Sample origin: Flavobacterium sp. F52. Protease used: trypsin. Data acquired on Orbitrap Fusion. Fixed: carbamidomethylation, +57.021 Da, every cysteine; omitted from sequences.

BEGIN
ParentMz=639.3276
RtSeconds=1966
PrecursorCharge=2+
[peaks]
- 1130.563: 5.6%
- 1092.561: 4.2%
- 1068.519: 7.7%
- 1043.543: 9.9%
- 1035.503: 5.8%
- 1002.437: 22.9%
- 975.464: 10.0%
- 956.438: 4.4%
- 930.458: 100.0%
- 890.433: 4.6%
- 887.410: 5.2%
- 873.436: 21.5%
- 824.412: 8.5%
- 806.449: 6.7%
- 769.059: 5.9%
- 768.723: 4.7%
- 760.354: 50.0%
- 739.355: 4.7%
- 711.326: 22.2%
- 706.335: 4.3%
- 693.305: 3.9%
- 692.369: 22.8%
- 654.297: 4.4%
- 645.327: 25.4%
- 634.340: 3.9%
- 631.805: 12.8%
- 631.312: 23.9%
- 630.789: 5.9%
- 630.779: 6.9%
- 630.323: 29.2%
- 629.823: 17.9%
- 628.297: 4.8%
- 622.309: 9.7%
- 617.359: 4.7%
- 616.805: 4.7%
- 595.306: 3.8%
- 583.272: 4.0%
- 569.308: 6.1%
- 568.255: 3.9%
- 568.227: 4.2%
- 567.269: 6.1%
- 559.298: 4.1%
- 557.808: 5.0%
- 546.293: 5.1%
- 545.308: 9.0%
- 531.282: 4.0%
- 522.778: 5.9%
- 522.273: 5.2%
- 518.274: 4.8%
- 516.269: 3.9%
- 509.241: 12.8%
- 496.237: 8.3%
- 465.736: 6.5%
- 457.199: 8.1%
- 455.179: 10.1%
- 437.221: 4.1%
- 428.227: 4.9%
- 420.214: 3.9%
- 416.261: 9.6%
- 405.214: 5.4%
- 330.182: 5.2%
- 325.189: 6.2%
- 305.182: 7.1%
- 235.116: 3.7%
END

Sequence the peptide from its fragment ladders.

Taking the precursor at m/z 639.3276 with its charge of 2+, we get a neutral mass of 1276.641 Da.

From the C-terminus, the y series, with water plus one proton (19.018) as its origin:
y(n) 416.261: +397.243 = a gap, not read here
y(n) 531.282: +115.021 = D
y(n) 645.327: +114.045 = N
y(n) 760.354: +115.027 = D
y(n) 873.436: +113.082 = L/I
y(n) 930.458: +57.022 = G
y(n) 1043.543: +113.085 = L/I
y(n) 1130.563: +87.020 = S
What is left from the last y ion to MH+: 147.08 = F

Start at 1.007 (a proton) and follow the b series from the N-terminus:
b(n) 405.214: +404.207 = a gap, not read here
b(n) 975.464: +570.250 = a gap, not read here
Last b -> MH+ - H2O (whole peptide): 284.17 = a gap consistent with Q + R

The complement of y 416.261 lies 113.07 from b 975.464: L/I

These singly charged ions give only part of the sequence: FSLGLDNDL(284.17 Da). Leu and Ile weigh the same, so both are written L.

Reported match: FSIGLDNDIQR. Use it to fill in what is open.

- QR: calculated 284.160, observed 284.17
Total: 1276.641 Da calculated, 1276.641 Da from the precursor.

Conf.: 99%
Fragment ions:
416.261 y3
531.282 y4
645.327 y5
760.354 y6
873.436 y7
437.221 y7++
930.458 y8
465.736 y8++
1043.543 y9
522.273 y9++
1130.563 y10
405.214 b4
975.464 b9
628.297 y5-NH3
330.182 b3-H2O
630.323 precursor-H2O++
522.778 y9++ isotope